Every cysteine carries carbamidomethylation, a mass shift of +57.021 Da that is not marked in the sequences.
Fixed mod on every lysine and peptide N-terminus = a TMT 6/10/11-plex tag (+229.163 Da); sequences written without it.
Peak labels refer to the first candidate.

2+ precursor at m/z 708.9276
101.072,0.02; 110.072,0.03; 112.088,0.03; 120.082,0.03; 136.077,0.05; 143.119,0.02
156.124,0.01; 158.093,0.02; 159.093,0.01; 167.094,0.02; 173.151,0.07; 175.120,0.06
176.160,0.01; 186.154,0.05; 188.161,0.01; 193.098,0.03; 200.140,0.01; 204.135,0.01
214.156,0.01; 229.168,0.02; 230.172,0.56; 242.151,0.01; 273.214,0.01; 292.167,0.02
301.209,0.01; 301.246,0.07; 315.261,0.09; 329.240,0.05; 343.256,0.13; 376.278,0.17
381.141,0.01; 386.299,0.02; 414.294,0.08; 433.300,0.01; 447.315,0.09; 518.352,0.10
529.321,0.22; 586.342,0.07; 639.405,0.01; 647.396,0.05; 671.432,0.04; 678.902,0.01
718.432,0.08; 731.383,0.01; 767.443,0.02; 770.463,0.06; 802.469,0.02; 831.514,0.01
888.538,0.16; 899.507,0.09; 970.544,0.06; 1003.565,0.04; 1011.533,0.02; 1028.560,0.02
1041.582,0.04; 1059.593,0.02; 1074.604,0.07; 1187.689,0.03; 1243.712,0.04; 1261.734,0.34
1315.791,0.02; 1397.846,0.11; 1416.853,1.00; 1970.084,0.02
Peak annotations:
ion	m/z
y1	376.28
y2	447.32
y3	518.35
y4	647.40
y5	718.43
y6	831.51
y7	888.54
y8	1003.57
y9	1074.60
b1	343.26
b2	414.29
b3	529.32
b4	586.34
b6	770.46
b7	899.51
b8	970.54
b9	1041.58
a1	315.26
a2	386.30
precursor	1416.85
internal GLA	242.15
tag ion	230.17
Best candidate: LADGLAEAAK
Match confidence: very strong, 99%
Competing matches: -
Modifications: only the fixed ones | Precursor error: +1.2 ppm | Bonds covered: 9 of 9 | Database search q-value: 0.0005 | Measured neutral mass: 1415.841 Da

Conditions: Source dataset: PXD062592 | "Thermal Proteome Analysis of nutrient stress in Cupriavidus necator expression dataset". Species of origin: Cupriavidus necator H16. Experimental condition: strain: H16; material: cells. The digest was prepared with trypsin. The peptides were measured on Q Exactive. Peaks come from MaxQuant's processed lists, in which most multiply charged fragments are given as 1+.